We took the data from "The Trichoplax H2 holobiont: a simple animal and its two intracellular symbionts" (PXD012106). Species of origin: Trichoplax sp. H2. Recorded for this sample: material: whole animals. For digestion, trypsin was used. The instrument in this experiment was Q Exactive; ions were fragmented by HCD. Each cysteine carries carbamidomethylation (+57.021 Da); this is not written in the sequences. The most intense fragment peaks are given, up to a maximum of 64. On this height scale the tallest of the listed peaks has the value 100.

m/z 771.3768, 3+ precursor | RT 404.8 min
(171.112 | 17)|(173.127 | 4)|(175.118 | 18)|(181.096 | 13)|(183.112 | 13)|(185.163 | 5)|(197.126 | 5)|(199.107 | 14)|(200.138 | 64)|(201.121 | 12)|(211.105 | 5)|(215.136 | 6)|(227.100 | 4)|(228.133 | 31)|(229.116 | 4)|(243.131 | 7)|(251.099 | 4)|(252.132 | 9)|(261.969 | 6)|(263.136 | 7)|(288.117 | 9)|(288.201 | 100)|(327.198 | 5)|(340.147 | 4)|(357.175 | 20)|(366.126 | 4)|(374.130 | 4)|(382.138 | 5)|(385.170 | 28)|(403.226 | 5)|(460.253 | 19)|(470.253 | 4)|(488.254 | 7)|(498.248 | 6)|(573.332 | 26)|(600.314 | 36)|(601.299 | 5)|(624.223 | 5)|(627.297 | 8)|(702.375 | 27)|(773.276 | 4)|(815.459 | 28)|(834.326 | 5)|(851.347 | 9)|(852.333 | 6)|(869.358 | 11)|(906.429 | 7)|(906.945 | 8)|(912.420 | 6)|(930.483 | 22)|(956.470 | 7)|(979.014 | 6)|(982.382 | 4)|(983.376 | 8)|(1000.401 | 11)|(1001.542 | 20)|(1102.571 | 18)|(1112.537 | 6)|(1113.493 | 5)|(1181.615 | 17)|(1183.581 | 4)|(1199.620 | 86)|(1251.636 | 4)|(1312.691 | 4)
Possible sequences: {"NIEFDSYMIPTADLELGDLR": "high, 99%"}
Calculated mass: 2311.1042 Da
Precursor error: +1.9 ppm
Backbone bonds with an ion: 14 of 19
Observed mass: 2311.109 Da
Ion assignments:
mz,ion
175.118,y1
288.201,y2
403.226,y3
460.253,y4
573.332,y5
702.375,y6
815.459,y7
930.483,y8
1102.571,y10
1199.620,y11
600.314,y11^2+
228.133,b2
357.175,b3
869.358,b7
1000.401,b8
1113.493,b9
1181.615,y11-H2O
211.105,b2-NH3
340.147,b3-NH3
851.347,b7-H2O
852.333,b7-NH3
982.382,b8-H2O
983.376,b8-NH3
200.138,a2
171.112,int(LG)
181.096,int(PT-H2O)
199.107,int(PT)
201.121,int(DL-CO)
215.136,int(IE-CO)
229.116,int(DL)
243.131,int(IE)
251.099,int(SY)
288.117,int(TAD)
366.126,int(DSY)
385.170,int(PTAD)
627.297,int(PTADLE)